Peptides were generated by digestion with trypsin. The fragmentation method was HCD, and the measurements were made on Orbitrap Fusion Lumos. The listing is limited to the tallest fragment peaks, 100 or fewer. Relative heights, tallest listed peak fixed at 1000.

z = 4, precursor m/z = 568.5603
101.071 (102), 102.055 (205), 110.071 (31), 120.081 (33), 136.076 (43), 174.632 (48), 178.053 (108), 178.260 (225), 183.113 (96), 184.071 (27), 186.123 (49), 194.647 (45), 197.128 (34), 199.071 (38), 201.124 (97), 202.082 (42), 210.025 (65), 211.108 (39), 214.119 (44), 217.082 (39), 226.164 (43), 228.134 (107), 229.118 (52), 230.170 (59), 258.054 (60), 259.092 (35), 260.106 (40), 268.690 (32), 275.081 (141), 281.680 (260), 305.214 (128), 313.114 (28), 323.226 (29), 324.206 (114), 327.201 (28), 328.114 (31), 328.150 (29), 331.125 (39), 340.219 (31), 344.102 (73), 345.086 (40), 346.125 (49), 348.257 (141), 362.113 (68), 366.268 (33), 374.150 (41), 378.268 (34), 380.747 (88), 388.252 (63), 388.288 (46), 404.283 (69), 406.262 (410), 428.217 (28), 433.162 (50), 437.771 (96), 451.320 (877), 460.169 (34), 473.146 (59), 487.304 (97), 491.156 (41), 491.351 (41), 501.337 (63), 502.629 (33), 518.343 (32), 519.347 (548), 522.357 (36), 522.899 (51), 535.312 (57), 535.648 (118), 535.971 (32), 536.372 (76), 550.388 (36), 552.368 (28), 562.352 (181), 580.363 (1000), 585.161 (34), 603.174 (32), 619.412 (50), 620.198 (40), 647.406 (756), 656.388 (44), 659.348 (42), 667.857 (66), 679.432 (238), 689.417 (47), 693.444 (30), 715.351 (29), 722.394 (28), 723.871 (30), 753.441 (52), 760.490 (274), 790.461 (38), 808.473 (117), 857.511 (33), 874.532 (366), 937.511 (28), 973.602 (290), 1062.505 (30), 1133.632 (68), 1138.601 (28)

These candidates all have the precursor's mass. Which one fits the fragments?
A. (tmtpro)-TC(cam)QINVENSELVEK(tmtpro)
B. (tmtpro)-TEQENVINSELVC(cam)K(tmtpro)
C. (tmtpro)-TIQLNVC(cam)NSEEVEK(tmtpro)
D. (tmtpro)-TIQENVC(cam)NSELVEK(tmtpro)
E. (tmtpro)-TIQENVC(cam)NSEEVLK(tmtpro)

C fits best. Matched b and y ions by option: 6 for A, 4 for B, 15 for C, 8 for D and 5 for E.

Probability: 99%
Ions assigned: 451.32: y1+ | 226.16: y1++ | 580.36: y2+ | 679.43: y3+ | 340.22: y3++ | 808.47: y4+ | 937.51: y5+ | 1138.60: y7+ | 406.26: b1+ | 519.35: b2+ | 647.41: b3+ | 760.49: b4+ | 874.53: b5+ | 973.60: b6+ | 1133.63: b7+ | 562.35: y2-H2O+ | 281.68: y2-H2O++ | 790.46: y4-H2O+ | 501.34: b2-H2O+ | 857.51: b5-NH3+ | 378.27: a1+ | 491.35: a2+ | 619.41: a3+ | 184.07: internal-NS-H2O | 186.12: internal-NV-CO | 199.07: internal-SE-H2O | 201.12: internal-EV-CO | 202.08: internal-NS | 211.11: internal-EV-H2O | 214.12: internal-NV | 217.08: internal-SE | 228.13: internal-LN | 229.12: internal-EV | 259.09: internal-EE | 260.11: internal-VC(cam) | 275.08: internal-C(cam)N | 313.11: internal-NSE-H2O | 327.20: internal-LNV | 328.11: internal-SEE-H2O | 331.13: internal-NSE | 344.10: internal-C(cam)NS-H2O | 346.13: internal-SEE | 362.11: internal-C(cam)NS | 374.15: internal-NVC(cam) | 460.17: internal-NSEE | 491.16: internal-C(cam)NSE | 101.07: Imm-Q | 102.06: Imm-E | 305.21: tag ion